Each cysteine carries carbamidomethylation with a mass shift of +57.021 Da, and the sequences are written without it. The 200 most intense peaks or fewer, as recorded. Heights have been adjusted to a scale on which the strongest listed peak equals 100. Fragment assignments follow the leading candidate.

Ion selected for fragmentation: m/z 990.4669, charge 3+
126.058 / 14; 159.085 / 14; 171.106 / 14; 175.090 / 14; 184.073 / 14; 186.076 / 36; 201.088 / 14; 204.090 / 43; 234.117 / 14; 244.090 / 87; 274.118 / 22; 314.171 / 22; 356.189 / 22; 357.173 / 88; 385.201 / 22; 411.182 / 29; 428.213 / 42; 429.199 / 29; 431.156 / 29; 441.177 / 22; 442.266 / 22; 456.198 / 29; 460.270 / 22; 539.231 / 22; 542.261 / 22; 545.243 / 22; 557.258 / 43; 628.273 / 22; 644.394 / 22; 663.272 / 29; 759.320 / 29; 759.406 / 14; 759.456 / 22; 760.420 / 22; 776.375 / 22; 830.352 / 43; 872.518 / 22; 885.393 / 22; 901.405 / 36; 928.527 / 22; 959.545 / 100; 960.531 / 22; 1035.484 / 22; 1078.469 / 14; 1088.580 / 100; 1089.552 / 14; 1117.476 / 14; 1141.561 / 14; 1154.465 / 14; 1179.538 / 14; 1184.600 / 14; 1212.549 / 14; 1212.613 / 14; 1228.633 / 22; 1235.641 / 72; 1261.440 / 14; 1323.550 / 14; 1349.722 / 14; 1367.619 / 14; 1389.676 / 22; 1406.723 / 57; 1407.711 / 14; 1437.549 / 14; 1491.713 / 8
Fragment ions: int(AE) (201.088) | b2 (244.090) | int(LAE) (314.171) | b3 (357.173) | b4-NH3 (411.182) | b4 (428.213) | int(DLAE) (429.199) | y4-H2O (442.266) | y4 (460.270) | b5 (557.258) | y6 (644.394) | b7 (759.320) | b8 (830.352) | y8 (872.518) | b9 (901.405) | y9 (959.545) | y10 (1088.580) | y22++ (1141.561) | y11 (1235.641) | y13-NH3 (1389.676) | y13 (1406.723)
Sequence: DQLAEMAAASQGNFEGNFESLDLAELAK, 0.99
Matched intensity: 53%
Bonds covered: 15 of 27
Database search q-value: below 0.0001
Protein: FUN14 domain-containing protein 2 (FUNDC2, Q864V5)

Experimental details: Species of origin: Sus scrofa domesticus. Sample conditions: material: spermatozoa. Peptides were generated by digestion with trypsin. Acquired on TripleTOF 5600.